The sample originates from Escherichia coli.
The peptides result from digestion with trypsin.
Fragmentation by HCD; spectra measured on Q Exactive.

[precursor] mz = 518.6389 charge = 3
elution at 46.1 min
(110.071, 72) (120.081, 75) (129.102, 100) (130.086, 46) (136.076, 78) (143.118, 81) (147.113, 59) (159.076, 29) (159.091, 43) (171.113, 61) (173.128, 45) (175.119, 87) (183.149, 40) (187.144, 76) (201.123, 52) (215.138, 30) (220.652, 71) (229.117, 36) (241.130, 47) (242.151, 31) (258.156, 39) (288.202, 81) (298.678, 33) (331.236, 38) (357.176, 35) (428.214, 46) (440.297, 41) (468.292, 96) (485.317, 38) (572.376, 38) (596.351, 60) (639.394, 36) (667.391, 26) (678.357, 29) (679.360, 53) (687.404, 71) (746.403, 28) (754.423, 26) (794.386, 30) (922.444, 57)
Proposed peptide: TRPIQASLDLQALK
ID confidence: 99%
Also possible: n/a
Mods: none; Share of listed intensity explained: 41%; Bonds covered: 9 of 13; Protein: Alanine racemase, catabolic (dadX, Q8X4I9); Protein's organism: Escherichia coli; Measured neutral mass: 1552.895 Da; Stretches of unproven order: T1-R2, P3-I4, L10-Q11, A12-L13
Fragment assignments:
- 129.102: y1-H2O+
- 130.086: y1-NH3+
- 147.113: y1+
- 241.130: b2-NH3+
- 258.156: b2+
- 298.678: b5++
- 331.236: y3+
- 357.176: internal DLQ
- 428.214: internal DLQA
- 440.297: a4+
- 468.292: b4+
- 572.376: y5+
- 596.351: b5+
- 639.394: a6+
- 667.391: b6+
- 687.404: y6+
- 754.423: b7+